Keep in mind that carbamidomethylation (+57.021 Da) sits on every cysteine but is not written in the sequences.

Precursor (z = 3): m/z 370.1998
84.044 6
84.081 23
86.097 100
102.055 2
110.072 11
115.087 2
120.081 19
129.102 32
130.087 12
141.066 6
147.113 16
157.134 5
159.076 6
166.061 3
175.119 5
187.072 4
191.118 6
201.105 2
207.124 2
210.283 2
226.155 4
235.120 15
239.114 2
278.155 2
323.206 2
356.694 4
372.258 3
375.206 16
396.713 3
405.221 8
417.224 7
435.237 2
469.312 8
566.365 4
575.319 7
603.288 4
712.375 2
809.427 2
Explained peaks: 147.113 [y1 +K], 278.155 [y2 +M], 375.206 [y3 +P], 575.319 [y5 +TV], 712.375 [y6 +H], 356.694 [y6++], 809.427 [y7 +P], 405.221 [y7++], 129.102 [y1-H2O], 130.087 [y1-NH3], 396.713 [y7-NH3++], 159.076 [GE-CO internal], 187.072 [GE internal], 207.124 [PH-CO internal], 235.120 [PH internal], 239.114 [HT internal], 435.237 [PHTV internal], 84.044 [immonium E-H2O], 84.081 [immonium K-NH3], 86.097 [immonium L/I], 102.055 [immonium E], 110.072 [immonium H]
Top candidate: IGEPHTVPMK 0.99
Mods: none | Molecular formula: C49H81N13O14S | Cleavages seen: 6 of 9 | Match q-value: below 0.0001 | Protein: Small ribosomal subunit protein uS5 (BN1205_106930, B9PZF2) | Organism: Toxoplasma gondii

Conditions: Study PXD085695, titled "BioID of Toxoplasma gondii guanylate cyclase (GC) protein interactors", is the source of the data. Material from Toxoplasma gondii RH was analysed. Enzymatic digestion was performed using trypsin. Instrument for these spectra: Q Exactive.